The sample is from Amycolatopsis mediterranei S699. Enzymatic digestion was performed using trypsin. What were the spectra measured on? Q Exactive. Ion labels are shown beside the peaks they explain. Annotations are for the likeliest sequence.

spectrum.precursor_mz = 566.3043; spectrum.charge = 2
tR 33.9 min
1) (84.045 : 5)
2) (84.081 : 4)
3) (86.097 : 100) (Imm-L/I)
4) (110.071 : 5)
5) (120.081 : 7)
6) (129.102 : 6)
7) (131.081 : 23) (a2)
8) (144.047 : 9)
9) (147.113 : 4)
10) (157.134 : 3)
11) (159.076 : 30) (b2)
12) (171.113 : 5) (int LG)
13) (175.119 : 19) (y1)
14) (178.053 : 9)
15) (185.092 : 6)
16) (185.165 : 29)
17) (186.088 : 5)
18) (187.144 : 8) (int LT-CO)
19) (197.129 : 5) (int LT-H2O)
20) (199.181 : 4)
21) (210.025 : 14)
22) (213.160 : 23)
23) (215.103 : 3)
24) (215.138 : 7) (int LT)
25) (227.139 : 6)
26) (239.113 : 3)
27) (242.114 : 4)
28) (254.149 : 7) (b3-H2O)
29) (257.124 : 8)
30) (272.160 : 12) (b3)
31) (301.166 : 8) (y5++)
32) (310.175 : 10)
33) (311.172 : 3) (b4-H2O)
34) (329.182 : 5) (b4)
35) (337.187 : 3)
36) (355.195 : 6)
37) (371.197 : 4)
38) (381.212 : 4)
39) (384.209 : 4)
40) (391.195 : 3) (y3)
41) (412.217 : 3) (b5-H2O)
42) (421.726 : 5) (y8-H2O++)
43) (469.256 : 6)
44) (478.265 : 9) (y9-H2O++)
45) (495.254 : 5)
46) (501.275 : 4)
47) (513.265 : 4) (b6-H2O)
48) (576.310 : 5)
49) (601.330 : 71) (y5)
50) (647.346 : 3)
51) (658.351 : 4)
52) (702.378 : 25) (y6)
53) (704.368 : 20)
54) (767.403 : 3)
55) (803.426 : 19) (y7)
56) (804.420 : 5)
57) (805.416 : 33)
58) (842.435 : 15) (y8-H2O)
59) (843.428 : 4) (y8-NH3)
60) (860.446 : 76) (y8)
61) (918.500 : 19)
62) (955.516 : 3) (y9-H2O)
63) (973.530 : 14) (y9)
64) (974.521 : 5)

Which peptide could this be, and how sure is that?
SALGTTPLTDR, probability 99%